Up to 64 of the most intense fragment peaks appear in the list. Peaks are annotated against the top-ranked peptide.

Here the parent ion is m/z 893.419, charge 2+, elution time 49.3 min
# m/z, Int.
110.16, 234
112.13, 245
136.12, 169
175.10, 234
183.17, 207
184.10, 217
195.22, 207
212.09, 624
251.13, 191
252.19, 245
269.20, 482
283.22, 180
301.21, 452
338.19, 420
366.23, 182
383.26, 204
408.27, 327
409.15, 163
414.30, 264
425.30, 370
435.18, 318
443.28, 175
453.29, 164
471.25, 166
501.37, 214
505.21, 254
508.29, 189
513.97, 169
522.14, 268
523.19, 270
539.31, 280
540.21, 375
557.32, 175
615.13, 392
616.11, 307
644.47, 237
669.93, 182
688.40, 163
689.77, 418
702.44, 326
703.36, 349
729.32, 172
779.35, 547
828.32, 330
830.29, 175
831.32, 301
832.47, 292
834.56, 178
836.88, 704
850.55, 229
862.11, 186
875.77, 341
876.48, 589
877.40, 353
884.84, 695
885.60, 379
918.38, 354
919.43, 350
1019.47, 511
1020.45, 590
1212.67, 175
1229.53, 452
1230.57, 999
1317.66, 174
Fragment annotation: 301.21 is y3 | 414.30 is y4 | 501.37 is y5 | 615.13 is y6 | 702.44 is y7 | 831.32 is y8 | 918.38 is y9 | 1019.47 is y10 | 1229.53 is y12 | 836.88 is y17++ | 212.09 is b2 | 269.20 is b3 | 383.26 is b4 | 557.32 is b6 | 283.22 is y3-H2O | 1212.67 is y12-NH3 | 195.22 is b2-NH3 | 251.13 is b3-H2O | 252.19 is b3-NH3 | 366.23 is b4-NH3 | 453.29 is b5-NH3 | 539.31 is b6-H2O | 540.21 is b6-NH3 | 184.10 is a2 | 884.84 is precursor-H2O++
Sequences that fit:
1. NPGNSSPITSESNSID[Dehydrated]GK: 85%
PTMs: dehydration on D16 | Elemental formula: C72H116N22O31 | Share of listed intensity explained: 42% | Bonds covered: 13 of 17 | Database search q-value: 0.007 | Residues the ladder does not order: P7-I8, D16-K18

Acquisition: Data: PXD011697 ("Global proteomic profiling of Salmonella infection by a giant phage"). Species sampled: Salmonella phage SPN3US. The sample: material: cells; medium: M9CA medium with glucose. Digestion was done with trypsin. Spectrometer: Orbitrap Fusion Lumos. Fragment masses are of low resolution, good to about 0.5 m/z.